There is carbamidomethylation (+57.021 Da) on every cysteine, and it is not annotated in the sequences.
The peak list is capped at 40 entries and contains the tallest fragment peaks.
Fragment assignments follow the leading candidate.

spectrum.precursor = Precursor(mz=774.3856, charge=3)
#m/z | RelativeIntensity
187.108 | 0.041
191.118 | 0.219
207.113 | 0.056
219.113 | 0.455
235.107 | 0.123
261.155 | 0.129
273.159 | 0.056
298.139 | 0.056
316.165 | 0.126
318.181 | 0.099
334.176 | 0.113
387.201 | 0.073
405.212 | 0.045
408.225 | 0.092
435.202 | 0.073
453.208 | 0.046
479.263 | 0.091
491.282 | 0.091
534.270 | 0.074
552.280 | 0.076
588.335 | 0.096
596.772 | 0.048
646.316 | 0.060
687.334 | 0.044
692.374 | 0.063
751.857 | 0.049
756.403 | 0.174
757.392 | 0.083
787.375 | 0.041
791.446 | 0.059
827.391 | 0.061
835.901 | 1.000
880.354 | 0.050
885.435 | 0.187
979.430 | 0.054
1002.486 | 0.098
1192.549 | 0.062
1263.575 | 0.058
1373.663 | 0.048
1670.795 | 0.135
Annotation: y2 (261.155), y3 (408.225), y4 (479.263), y6 (692.374), y7 (791.446), y12 (1373.663), y12^2+ (687.334), y13^2+ (751.857), y14^2+ (787.375), y15 (1670.795), y15^2+ (835.901), y16^2+ (885.435), y18^2+ (1002.486), b2 (219.113), b3 (318.181), b4 (405.212), b5 (552.280), y15-NH3^2+ (827.391), b4-H2O (387.201), b5-H2O (534.270), a2 (191.118), int VS (187.108), int SF-CO (207.113), int SF (235.107), int PAE (298.139), int VSF-H2O (316.165), int VSF (334.176)
Possible sequences:
* FAVSFVPAEACDHVVNVAFNK | very high, 99%
Formula: C106H157N27O30S; Calculated mass: 2320.1310 Da; Precursor error: +1.7 ppm; Matched intensity: 79%; Bond coverage: 13 of 20; From protein: Filamin (PSYICH_LOCUS5503, A0A9P0CTB2); Species: Psylliodes chrysocephalus

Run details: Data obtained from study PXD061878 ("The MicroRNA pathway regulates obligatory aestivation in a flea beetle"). The sample under study is from Psylliodes chrysocephalus. Whole bodies of four females pooled, urea/thiourea extraction, chloroform/methanol precipitation, trypsin digestion in RapiGest, C18 StageTip cleanup; nano-LC reversed phase on Q Exactive HF, data-dependent top-10 HCD, label-free quantification in MaxQuant. Sample details: material: whole body, adult females (pool of 4). Proteins were cut into peptides with trypsin. Ion dissociation was performed by HCD.